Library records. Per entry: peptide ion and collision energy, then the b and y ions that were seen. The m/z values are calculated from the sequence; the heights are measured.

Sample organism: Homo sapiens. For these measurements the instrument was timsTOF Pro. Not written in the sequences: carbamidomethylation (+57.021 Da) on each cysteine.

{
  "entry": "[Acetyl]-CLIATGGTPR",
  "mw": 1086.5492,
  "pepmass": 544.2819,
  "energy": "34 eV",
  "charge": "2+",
  "productMz": [272.172, 373.219, 430.241, 772.431, 816.392, 885.515],
  "i": [662, 725, 831, 704, 704, 999],
  "ann": ["y2", "y3", "y4", "y8", "b8", "y9"]
}

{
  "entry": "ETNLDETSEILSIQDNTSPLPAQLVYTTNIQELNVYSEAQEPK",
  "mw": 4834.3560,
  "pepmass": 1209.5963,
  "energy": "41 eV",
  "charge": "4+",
  "productMz": [244.166, 373.208, 501.267, 572.304, 639.322, 701.346, 702.294, 788.378, 803.342, 931.960, 951.442, 982.484, 1064.016, 1132.500, 1164.553, 1245.584, 1318.166, 1406.680, 1423.234],
  "i": [942, 198, 613, 811, 85, 603, 565, 217, 452, 556, 999, 519, 905, 85, 264, 85, 631, 85, 537],
  "ann": ["y2", "y3", "y4", "y5", "y11^2", "y6", "b6", "y7", "b7", "y16^2", "y8", "y17^2", "y18^2", "b10", "y10", "b11", "y23^2", "y12", "y25^2"]
}

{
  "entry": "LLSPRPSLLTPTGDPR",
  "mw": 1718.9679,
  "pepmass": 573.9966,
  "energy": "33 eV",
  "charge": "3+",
  "productMz": [272.172, 642.321, 743.368, 747.407, 751.446, 803.949, 864.530, 977.614, 1078.662],
  "i": [795, 612, 612, 550, 693, 999, 897, 683, 612],
  "ann": ["y2", "y6", "y7", "y14^2", "b7", "y15^2", "b8", "b9", "b10"]
}

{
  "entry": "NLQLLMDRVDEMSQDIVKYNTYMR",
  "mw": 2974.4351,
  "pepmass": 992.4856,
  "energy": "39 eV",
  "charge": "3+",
  "productMz": [356.193, 488.239, 582.361, 684.313, 824.895, 847.377, 894.916, 1000.993, 1074.540, 1187.624, 1197.548, 1198.625, 1254.090],
  "i": [464, 732, 394, 471, 506, 380, 718, 485, 211, 999, 373, 324, 570],
  "ann": ["b3", "y7^2", "b5", "y5", "y13^2", "y6", "b15^2", "b17^2", "y8", "y9", "y19^2", "b10", "y20^2"]
}

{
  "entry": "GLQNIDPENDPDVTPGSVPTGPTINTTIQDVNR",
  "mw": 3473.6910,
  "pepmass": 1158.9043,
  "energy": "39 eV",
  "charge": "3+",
  "productMz": [413.214, 503.257, 526.298, 631.316, 641.325, 714.876, 813.926, 863.460, 867.421, 935.487, 946.495, 984.013, 1034.537, 1096.491, 1190.111, 1417.694, 1508.686],
  "i": [527, 527, 448, 409, 472, 425, 732, 669, 440, 496, 370, 692, 850, 181, 999, 802, 362],
  "ann": ["b4", "y4", "b5", "y5", "b6", "y13^2", "y15^2", "y16^2", "b8", "y18^2", "y8", "y19^2", "y20^2", "b10", "y23^2", "y27^2", "b14"]
}

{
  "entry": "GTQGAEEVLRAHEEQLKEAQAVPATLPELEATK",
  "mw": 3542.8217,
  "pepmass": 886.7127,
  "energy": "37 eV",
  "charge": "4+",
  "productMz": [448.240, 561.324, 585.324, 634.858, 754.360, 787.420, 900.504, 1001.551, 1083.586, 1169.641, 1188.101, 1249.628, 1272.146],
  "i": [437, 652, 999, 611, 180, 971, 402, 500, 243, 326, 513, 250, 62],
  "ann": ["y4", "y5", "y11^2", "y12^2", "b14^2", "y7", "y8", "y9", "y20^2", "y11", "b22^2", "b12", "b24^2"]
}

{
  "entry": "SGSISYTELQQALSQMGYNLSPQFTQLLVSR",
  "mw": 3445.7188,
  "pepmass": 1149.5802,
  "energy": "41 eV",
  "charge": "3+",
  "productMz": [361.219, 432.209, 474.303, 587.388, 594.840, 715.446, 751.920, 861.962, 927.483, 938.447, 1066.505, 1091.621, 1188.674, 1275.706, 1376.210, 1378.685, 1426.734],
  "i": [951, 159, 531, 476, 745, 396, 642, 721, 999, 539, 428, 365, 563, 420, 420, 190, 547],
  "ann": ["y3", "b5", "y4", "y5", "y10^2", "y6", "y13^2", "y15^2", "y16^2", "b9", "b10", "y9", "y10", "y11", "y24^2", "b13", "y25^2"]
}